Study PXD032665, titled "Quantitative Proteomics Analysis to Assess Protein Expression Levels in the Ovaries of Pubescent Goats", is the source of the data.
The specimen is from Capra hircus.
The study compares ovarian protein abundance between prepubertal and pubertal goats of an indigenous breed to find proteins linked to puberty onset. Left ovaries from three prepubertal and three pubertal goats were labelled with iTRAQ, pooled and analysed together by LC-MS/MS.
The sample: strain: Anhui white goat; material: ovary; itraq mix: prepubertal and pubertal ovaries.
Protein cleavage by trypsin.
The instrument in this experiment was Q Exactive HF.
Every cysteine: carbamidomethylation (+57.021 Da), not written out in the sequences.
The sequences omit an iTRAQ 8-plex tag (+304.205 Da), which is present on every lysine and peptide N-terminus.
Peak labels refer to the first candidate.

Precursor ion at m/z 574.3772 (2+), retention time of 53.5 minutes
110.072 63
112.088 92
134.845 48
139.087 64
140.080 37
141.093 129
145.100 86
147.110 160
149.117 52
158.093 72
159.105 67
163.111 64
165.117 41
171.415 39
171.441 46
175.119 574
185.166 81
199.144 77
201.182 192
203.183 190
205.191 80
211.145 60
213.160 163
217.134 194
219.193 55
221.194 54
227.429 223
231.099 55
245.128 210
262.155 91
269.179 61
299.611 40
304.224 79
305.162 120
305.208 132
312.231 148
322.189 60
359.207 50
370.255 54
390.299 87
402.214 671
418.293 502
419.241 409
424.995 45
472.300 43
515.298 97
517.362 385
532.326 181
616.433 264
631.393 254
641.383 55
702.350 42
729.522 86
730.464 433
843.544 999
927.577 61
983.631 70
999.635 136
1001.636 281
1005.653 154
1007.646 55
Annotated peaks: 175.119 = y1 +R, 322.189 = y2 +F, 419.241 = y3 +P, 532.326 = y4 +L, 631.393 = y5 +V, 730.464 = y6 +V, 418.293 = b1 +L, 517.362 = b2 +V, 616.433 = b3 +V, 729.522 = b4 +L, 158.093 = y1-NH3, 305.162 = y2-NH3, 402.214 = y3-NH3, 515.298 = y4-NH3, 390.299 = a1, 185.166 = int. VL-CO, 199.144 = int. VV, 211.145 = int. LP, 213.160 = int. VL, 217.134 = int. PF-CO, 245.128 = int. PF, 312.231 = int. VVL, 112.088 = Imm-R-NH3
Plausible peptides:
1) LVVLPFR (very strong)
Calculated mass: 1146.7432 Da
Species: Capra hircus
Residues the ladder does not order: none